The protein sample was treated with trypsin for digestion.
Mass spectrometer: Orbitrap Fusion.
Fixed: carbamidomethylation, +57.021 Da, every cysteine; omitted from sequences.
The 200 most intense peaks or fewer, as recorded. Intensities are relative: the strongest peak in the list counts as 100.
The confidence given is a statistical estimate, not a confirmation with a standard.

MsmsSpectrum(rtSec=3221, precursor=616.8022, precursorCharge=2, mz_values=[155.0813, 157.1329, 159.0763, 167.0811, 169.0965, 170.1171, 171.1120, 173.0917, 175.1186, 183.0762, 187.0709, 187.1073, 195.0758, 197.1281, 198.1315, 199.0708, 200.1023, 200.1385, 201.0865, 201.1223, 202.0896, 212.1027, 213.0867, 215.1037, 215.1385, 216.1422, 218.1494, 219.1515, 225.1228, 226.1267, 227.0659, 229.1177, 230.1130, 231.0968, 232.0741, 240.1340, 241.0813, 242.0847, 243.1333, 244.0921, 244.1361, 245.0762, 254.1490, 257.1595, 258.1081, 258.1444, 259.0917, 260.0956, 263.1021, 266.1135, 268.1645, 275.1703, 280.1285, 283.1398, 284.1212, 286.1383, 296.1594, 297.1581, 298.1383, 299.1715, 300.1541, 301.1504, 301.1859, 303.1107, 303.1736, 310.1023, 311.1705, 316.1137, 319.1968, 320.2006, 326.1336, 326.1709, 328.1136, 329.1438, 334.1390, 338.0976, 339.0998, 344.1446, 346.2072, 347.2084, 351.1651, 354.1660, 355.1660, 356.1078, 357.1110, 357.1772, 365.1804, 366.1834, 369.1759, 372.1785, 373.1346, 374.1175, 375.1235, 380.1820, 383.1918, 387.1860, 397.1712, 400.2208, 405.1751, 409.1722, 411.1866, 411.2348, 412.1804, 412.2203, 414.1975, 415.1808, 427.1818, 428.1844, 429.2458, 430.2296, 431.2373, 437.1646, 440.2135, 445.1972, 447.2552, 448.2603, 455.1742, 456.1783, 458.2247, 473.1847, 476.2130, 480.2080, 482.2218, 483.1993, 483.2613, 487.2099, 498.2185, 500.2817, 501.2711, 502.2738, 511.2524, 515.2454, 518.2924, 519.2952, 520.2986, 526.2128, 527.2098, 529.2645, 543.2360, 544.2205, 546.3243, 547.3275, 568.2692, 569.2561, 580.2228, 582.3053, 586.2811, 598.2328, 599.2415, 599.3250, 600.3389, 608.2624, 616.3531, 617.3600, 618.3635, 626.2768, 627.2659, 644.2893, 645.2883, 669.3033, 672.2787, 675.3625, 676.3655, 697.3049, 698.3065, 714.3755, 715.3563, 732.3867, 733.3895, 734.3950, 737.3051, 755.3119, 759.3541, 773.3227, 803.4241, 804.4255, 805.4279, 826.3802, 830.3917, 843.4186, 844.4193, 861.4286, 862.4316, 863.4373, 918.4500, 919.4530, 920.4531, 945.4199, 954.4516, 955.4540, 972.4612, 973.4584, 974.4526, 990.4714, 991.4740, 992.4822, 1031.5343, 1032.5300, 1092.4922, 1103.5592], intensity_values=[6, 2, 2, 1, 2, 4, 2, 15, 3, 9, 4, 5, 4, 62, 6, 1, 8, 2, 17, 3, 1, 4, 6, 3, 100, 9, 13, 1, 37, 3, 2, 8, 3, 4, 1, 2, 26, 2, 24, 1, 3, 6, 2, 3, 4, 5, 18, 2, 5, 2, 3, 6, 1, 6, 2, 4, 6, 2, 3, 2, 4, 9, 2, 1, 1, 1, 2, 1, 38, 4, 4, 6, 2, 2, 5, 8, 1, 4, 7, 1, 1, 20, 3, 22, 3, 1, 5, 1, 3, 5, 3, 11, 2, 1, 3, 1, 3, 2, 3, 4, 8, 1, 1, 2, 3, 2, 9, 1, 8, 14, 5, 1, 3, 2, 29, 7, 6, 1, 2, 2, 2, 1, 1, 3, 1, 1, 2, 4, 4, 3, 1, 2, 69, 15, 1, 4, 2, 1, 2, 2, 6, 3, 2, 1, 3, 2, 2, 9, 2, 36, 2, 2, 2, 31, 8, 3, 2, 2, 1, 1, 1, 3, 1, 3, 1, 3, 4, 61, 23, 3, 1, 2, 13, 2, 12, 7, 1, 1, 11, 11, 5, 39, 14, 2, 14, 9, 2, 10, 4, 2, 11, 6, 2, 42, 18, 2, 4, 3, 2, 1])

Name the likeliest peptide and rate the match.
ELEEDVAQTAK - 99%

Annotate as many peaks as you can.
y2 = 218.1494, y3 = 319.1968, y4 = 447.2552, y5 = 518.2924, y7 = 732.3867, y8 = 861.4286, y9 = 990.4714, y10 = 1103.5592, b2 = 243.1333, b3 = 372.1785, y2-H2O = 200.1385, y2-NH3 = 201.1223, y3-H2O = 301.1859, y4-H2O = 429.2458, y4-NH3 = 430.2296, y5-H2O = 500.2817, y6-NH3 = 600.3389, y7-H2O = 714.3755, y7-NH3 = 715.3563, y8-H2O = 843.4186, y9-H2O = 972.4612, b2-H2O = 225.1228, b3-H2O = 354.1660, b5-H2O = 598.2328, b6-H2O = 697.3049, a2 = 215.1385, internal-TA-H2O = 155.0813, internal-VA = 171.1120, internal-TA = 173.0917, internal-DV-CO = 187.1073, internal-AQ = 200.1023, internal-QT-H2O = 212.1027, internal-DV = 215.1037, internal-ED-H2O = 227.0659, internal-QT = 230.1130, internal-EE-CO = 231.0968, internal-EE-H2O = 241.0813, internal-ED = 245.0762, internal-EE = 259.0917, internal-AQT-H2O = 283.1398, internal-DVA = 286.1383, internal-VAQ = 299.1715, internal-AQT = 301.1504, internal-EDV-H2O = 326.1336, internal-EDV = 344.1446, internal-EED-H2O = 356.1078, internal-EED = 374.1175, internal-VAQT = 400.2208, internal-DVAQ = 414.1975, internal-EDVA = 415.1808, internal-EEDV = 473.1847, a2 isotope = 216.1422, y2 isotope = 219.1515, b2-H2O isotope = 226.1267, internal-EE-H2O isotope = 242.0847, b2 isotope = 244.1361, internal-EE isotope = 260.0956, y3 isotope = 320.2006, b3-H2O isotope = 355.1660, internal-EED-H2O isotope = 357.1110, internal-EED isotope = 375.1235, y4-NH3 isotope = 431.2373, y4 isotope = 448.2603, y5 isotope = 519.2952, y5 2nd isotope = 520.2986, b5-H2O isotope = 599.2415, b6-H2O isotope = 698.3065, y7 isotope = 733.3895, y7 2nd isotope = 734.3950, y8-H2O isotope = 844.4193, y8 isotope = 862.4316, y8 2nd isotope = 863.4373, y9-H2O isotope = 973.4584, y9 isotope = 991.4740, y9 2nd isotope = 992.4822
Likely also present: EALDAGEVTAQK, 2+, precursor 616.31. Ions: b2 = 201.0865, y2 = 275.1703, y3 = 346.2072, y5 = 546.3243, y6 = 675.3625, y8 = 803.4241, y9 = 918.4500, y10 = 1031.5343